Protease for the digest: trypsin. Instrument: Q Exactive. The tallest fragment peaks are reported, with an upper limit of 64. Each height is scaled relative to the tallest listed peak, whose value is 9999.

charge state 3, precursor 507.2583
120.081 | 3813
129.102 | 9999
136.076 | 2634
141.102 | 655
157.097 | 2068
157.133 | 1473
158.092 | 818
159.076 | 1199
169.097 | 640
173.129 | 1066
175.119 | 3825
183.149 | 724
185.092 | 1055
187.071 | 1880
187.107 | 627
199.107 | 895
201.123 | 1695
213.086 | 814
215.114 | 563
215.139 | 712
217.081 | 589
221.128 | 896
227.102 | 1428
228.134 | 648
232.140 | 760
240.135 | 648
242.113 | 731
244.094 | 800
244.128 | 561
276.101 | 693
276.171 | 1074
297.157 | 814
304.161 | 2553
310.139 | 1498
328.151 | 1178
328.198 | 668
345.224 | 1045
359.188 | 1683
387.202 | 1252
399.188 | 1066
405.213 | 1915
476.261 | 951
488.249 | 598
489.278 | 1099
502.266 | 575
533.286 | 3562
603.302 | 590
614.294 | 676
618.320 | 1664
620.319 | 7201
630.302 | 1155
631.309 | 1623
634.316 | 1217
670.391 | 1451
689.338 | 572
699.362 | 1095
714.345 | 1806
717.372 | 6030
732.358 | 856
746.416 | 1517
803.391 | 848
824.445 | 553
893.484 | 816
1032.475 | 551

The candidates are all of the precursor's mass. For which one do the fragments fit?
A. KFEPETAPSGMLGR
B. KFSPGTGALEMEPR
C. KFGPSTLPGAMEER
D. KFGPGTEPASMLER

A: KFEPETAPSGMLGR.

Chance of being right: 0.99
Annotation: y6 at 620.319; y7 at 717.372; y1 at 175.119; immonium F at 120.081; y5 at 533.286; PS-CO internal at 157.097; b3 at 405.213; b6-H2O at 714.345; y7++ at 359.188; b5 at 631.309; PET-H2O internal at 310.139; EP internal at 227.102; b3-H2O at 387.202; PET internal at 328.151; y7-H2O at 699.362; b2 at 276.171; PETA internal at 399.188; PS internal at 185.092; y3 at 345.224; y4 at 476.261; EP-CO internal at 199.107; b6 at 732.358; b7 at 803.391; y1-NH3 at 158.092; y2 at 232.140; PSG internal at 242.113; SGM internal at 276.101; y3-NH3 at 328.198; AP-CO internal at 141.102; AP internal at 169.097; b4 at 502.266; y2-NH3 at 215.114